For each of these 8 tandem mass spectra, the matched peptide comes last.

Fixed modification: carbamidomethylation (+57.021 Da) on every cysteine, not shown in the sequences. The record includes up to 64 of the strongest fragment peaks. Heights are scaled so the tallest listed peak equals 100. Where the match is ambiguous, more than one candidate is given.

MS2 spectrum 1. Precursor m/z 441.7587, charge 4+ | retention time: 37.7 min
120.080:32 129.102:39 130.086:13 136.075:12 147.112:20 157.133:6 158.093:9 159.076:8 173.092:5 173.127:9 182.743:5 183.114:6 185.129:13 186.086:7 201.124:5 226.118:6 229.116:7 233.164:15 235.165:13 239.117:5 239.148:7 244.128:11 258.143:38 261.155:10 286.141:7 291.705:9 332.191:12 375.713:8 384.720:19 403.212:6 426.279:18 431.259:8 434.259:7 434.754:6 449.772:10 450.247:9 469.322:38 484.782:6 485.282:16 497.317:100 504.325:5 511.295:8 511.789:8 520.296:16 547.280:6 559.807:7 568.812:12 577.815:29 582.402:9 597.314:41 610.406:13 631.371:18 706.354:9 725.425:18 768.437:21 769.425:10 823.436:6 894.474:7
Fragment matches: 147.112: y1 +K, 261.155: y2 +N, 332.191: y3 +A, 431.259: y4 +V, 631.371: y6 +TV, 768.437: y7 +H, 384.720: y7^2, 434.259: y8^2 +V, 484.782: y9^2 +T, 520.296: y10^2 +A, 577.815: y11^2 +D, 426.279: b4, 497.317: b5 +A, 610.406: b6 +L, 725.425: b7 +D, 129.102: y1-H2O, 130.086: y1-NH3, 244.128: y2-NH3, 375.713: y7-H2O^2, 511.295: y10-H2O^2, 511.789: y10-NH3^2, 568.812: y11-H2O^2, 239.148: b2-NH3, 120.080: b2-NH3^2, 469.322: a5, 582.402: a6, 157.133: int(AL-CO), 158.093: int(AN-CO), 173.092: int(AT), 173.127: int(TV-CO), 183.114: int(TV-H2O), 185.129: int(AL), 186.086: int(AN), 201.124: int(TV), 229.116: int(LD)
Putative peptide: VRLGALDATVHTVVANK
ID confidence: 99%
Lower-ranked matches: -

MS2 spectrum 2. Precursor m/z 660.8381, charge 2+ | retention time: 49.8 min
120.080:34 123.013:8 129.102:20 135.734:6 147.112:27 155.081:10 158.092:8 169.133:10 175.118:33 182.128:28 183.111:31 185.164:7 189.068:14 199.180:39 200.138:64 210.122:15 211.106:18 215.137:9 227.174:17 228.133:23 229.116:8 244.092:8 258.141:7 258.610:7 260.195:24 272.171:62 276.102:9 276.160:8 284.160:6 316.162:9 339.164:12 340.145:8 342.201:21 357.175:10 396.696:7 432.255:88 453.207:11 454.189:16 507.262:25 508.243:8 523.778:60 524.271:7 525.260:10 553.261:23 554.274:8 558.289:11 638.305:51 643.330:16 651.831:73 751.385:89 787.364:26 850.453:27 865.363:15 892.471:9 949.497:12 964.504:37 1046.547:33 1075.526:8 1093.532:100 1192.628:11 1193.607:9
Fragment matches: 175.118: y1 +R, 507.262: y4 +NAF, 638.305: y5 +M, 751.385: y6 +L, 850.453: y7 +V, 964.504: y8 +N, 1093.532: y9 +E, 228.133: b2 +QV, 357.175: b3 +E, 158.092: y1-NH3, 1075.526: y9-H2O, 210.122: b2-H2O, 211.106: b2-NH3, 339.164: b3-H2O, 340.145: b3-NH3, 453.207: b4-H2O, 454.189: b4-NH3, 553.261: b5-NH3, 200.138: a2, 651.831: prec-H2O^2, 229.116: int(VE), 244.092: int(EN), 120.080: imm. F
Putative peptide: QVENVLMNAFR
ID confidence: 99%
Lower-ranked matches: -

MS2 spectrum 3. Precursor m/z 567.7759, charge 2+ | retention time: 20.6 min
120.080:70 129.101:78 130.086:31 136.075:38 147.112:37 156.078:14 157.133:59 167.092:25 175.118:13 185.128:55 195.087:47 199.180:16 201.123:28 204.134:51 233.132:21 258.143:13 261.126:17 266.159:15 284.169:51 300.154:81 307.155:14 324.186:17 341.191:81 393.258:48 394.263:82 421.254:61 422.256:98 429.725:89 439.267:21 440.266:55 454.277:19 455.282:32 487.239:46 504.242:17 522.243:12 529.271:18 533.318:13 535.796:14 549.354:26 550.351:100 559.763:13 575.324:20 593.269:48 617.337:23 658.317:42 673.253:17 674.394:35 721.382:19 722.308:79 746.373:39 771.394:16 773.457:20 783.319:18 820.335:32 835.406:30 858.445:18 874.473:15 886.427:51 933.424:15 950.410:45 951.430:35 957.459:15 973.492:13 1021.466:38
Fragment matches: 175.118: y1 +R, 522.243: y4 +EM(ox)A, 593.269: y5 +A, 722.308: y6 +E, 835.406: y7 +I, 950.410: y8 +D, 1021.466: y9 +A, 185.128: b2 +IA, 300.154: b3 +D, 529.271: y5-CH4SO, 658.317: y6-CH4SO, 771.394: y7-CH4SO, 886.427: y8-CH4SO, 957.459: y9-CH4SO, 157.133: a2
Putative peptide: IADIEAEM(ox)AR
ID confidence: 99%
Lower-ranked matches: -

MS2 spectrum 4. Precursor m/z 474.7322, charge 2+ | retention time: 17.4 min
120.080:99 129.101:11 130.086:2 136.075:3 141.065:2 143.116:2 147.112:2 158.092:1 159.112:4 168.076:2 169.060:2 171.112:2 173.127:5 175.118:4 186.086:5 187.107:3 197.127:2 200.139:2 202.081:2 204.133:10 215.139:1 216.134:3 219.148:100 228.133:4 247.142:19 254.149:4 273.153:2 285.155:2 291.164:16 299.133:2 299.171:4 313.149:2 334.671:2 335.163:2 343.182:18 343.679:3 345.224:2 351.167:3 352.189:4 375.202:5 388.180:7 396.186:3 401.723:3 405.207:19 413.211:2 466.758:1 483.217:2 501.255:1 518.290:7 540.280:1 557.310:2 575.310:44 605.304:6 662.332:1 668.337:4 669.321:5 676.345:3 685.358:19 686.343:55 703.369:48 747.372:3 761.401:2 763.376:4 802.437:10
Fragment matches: 175.118: y1 +R, 345.224: y3 +GI, 605.304: y5 +ME, 676.345: y6 +A, 763.376: y7 +S, 186.086: b2 +AN, 168.076: b2-H2O, 169.060: b2-NH3, 158.092: a2
Putative peptide: ANSAMEGIR
ID confidence: 90%
Lower-ranked matches: -

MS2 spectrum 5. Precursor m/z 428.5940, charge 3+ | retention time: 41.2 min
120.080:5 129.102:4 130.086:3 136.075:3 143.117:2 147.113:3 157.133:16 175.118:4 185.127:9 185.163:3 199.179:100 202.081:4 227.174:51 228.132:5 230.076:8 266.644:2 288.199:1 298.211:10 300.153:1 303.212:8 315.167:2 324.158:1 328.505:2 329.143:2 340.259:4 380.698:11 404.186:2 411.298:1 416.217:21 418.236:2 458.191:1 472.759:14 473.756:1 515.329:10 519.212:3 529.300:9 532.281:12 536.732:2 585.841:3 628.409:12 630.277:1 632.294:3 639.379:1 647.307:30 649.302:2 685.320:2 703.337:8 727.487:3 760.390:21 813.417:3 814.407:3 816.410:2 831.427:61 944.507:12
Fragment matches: 147.113: y1 +K, 303.212: y2 +R, 418.236: y3 +D, 532.281: y4 +N, 266.644: y4^2, 647.307: y5 +D, 324.158: y5^2, 760.390: y6 +I, 380.698: y6^2, 831.427: y7 +A, 416.217: y7^2, 944.507: y8 +I, 472.759: y8^2, 529.300: y9^2 +L, 585.841: y10^2 +L, 227.174: b2 +LL, 340.259: b3 +L, 129.102: y1-H2O, 130.086: y1-NH3, 630.277: y5-NH3, 813.417: y7-H2O, 814.407: y7-NH3, 199.179: a2, 157.133: int(IA-CO), 185.127: int(IA), 202.081: int(DN-CO), 230.076: int(DN), 298.211: int(LIA), 300.153: int(AID)
Putative peptide: LLLIAIDNDRK
ID confidence: 99%
Lower-ranked matches: -

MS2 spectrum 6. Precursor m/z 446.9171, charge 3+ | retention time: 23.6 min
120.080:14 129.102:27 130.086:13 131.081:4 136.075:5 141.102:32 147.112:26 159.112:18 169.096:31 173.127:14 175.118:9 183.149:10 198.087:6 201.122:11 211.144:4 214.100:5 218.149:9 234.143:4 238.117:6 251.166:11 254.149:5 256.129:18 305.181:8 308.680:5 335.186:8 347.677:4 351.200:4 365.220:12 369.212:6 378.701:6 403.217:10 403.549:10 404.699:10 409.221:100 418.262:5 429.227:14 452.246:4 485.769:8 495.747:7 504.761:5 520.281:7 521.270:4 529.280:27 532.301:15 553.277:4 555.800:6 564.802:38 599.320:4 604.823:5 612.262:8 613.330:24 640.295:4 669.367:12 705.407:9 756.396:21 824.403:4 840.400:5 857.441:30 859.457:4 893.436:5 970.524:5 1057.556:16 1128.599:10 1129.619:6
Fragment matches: 147.112: y1 +K, 218.149: y2 +A, 305.181: y3 +S, 418.262: y4 +L, 532.301: y5 +N, 669.367: y6 +H, 335.186: y6^2, 756.396: y7 +S, 378.701: y7^2, 857.441: y8 +T, 429.227: y8^2, 970.524: y9 +L, 485.769: y9^2, 1057.556: y10 +S, 529.280: y10^2, 1128.599: y11 +A, 564.802: y11^2, 613.330: y12^2 +P, 409.221: y12^3, 211.144: b2 +IP, 369.212: b4 +AS, 129.102: y1-H2O, 130.086: y1-NH3, 201.122: y2-NH3, 520.281: y10-H2O^2, 555.800: y11-H2O^2, 604.823: y12-NH3^2, 351.200: b4-H2O, 183.149: a2, 141.102: int(PA-CO), 169.096: int(PA), 238.117: int(PAS-H2O), 256.129: int(PAS)
Putative peptide: IPASLTSHNLSAK
ID confidence: 99%
Lower-ranked matches: -

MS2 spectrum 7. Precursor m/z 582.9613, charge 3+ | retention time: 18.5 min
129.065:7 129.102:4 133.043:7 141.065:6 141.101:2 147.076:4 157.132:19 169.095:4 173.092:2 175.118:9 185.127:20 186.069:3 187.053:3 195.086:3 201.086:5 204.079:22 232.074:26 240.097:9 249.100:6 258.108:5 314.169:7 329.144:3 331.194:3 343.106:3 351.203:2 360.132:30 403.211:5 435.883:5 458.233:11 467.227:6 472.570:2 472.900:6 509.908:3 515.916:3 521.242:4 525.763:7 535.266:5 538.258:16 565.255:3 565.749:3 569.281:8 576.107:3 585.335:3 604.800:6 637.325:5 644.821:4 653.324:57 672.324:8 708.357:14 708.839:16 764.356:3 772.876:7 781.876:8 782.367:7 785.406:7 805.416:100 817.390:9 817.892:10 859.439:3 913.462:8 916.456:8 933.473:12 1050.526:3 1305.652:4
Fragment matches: 175.118: y1 +R, 535.266: y4 +CLS, 672.324: y5 +H, 785.406: y6 +L, 913.462: y7 +Q, 1050.526: y8 +H, 525.763: y8^2, 569.281: y9^2 +S, 604.800: y10^2 +A, 1305.652: y11 +P, 653.324: y11^2, 781.876: y13^2 +EQ, 817.390: y14^2 +A, 185.127: b2 +LA, 314.169: b3 +E, 644.821: y11-NH3^2, 708.357: y12-H2O^2, 708.839: y12-NH3^2, 772.876: y13-H2O^2, 157.132: a2, 329.144: int(AEQ), 521.242: int(PASHQ), 133.043: imm. C(cam), 817.892: y14^2 13C
Putative peptide: LAEQPASHQLHCLSR
ID confidence: 99%
Lower-ranked matches: -

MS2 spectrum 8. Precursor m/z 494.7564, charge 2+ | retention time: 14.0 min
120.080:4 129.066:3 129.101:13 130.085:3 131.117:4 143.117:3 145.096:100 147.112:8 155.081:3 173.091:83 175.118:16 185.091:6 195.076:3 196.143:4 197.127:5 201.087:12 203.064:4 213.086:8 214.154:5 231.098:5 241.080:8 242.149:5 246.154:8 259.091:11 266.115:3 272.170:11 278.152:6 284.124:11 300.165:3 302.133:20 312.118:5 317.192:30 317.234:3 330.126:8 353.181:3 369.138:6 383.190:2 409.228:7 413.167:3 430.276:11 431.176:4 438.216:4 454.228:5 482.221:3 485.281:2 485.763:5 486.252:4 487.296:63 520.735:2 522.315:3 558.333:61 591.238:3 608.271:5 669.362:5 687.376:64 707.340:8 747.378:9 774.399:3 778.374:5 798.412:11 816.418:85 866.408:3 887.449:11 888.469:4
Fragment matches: 175.118: y1 +R, 246.154: y2 +A, 317.192: y3 +A, 430.276: y4 +I, 487.296: y5 +G, 558.333: y6 +A, 687.376: y7 +E, 816.418: y8 +E, 887.449: y9 +A, 173.091: b2 +TA, 302.133: b3 +E, 431.176: b4 +E, 300.165: y3-NH3, 669.362: y7-H2O, 798.412: y8-H2O, 155.081: b2-H2O, 284.124: b3-H2O, 413.167: b4-H2O, 145.096: a2, 129.066: int(AG), 201.087: int(AE), 231.098: int(EE-CO), 241.080: int(EE-H2O), 242.149: int(AGI), 259.091: int(EE), 312.118: int(AEE-H2O), 330.126: int(AEE)
Putative peptide: TAEEAGIAAR
ID confidence: 99%
Lower-ranked matches: -

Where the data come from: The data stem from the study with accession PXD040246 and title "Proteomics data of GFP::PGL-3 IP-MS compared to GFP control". Species of origin: Caenorhabditis elegans. Recorded for this sample: material: embryos; treatment: heat stress (26 °C); extract: GFP-Trap immunoprecipitation. Peptides were generated by digestion with trypsin. Instrument: Orbitrap Exploris 480, HCD.